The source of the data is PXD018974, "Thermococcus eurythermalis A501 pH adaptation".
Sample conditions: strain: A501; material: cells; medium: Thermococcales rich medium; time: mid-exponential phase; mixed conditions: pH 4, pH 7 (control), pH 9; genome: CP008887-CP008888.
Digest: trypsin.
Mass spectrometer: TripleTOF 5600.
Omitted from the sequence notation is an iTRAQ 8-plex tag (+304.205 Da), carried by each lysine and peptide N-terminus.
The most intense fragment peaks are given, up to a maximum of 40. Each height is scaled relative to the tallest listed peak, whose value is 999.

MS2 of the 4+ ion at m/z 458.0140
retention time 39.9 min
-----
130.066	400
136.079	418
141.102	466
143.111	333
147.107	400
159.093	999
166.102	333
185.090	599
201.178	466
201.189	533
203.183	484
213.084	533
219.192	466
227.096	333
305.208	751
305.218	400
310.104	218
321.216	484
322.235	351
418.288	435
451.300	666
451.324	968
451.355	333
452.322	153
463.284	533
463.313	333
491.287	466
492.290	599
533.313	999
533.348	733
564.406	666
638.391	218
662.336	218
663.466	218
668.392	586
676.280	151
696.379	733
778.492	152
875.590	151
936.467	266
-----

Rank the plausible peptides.
1) WFTTNPDVIK (confidence 0.99)

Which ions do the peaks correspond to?
159.093: W immonium
305.208: intact tag
491.287: b1
663.466: y3
778.492: y4

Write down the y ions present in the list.
y3 and y4.

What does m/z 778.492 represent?
m/z 778.492, ion y4, the last 4 residues (DVIK), charge 1+.

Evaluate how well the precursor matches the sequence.
The theoretical m/z is 458.0159, which gives an error of -4.1 ppm.

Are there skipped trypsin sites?
No, none.